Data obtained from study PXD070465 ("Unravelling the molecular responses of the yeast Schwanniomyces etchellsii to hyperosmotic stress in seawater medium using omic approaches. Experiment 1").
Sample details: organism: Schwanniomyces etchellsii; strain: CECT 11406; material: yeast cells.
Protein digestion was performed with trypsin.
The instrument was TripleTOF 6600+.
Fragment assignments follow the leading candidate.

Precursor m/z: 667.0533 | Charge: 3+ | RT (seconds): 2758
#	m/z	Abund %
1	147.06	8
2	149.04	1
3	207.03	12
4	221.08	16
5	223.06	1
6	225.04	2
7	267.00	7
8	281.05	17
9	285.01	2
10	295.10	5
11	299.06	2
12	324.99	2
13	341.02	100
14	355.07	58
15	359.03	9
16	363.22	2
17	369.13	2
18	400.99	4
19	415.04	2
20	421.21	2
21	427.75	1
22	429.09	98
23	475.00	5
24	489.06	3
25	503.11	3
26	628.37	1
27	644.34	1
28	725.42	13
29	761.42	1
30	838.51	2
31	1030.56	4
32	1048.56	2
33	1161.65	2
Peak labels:
| m/z | ion |
|---|---|
| 628.37 | y6 |
| 725.42 | y7 |
| 363.22 | y7++ |
| 838.51 | y8 |
| 421.21 | b4 |
| 761.42 | b7 |
| 1048.56 | b10 |
| 1161.65 | b11 |
| 644.34 | b6-H2O |
| 1030.56 | b10-H2O |
Best candidate: SSVFQIVSSLILPPSPSIK [90%]
Modified residues: none | Precursor mass error: -1.0 ppm | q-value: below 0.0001 | Neutral mass: 1998.138 Da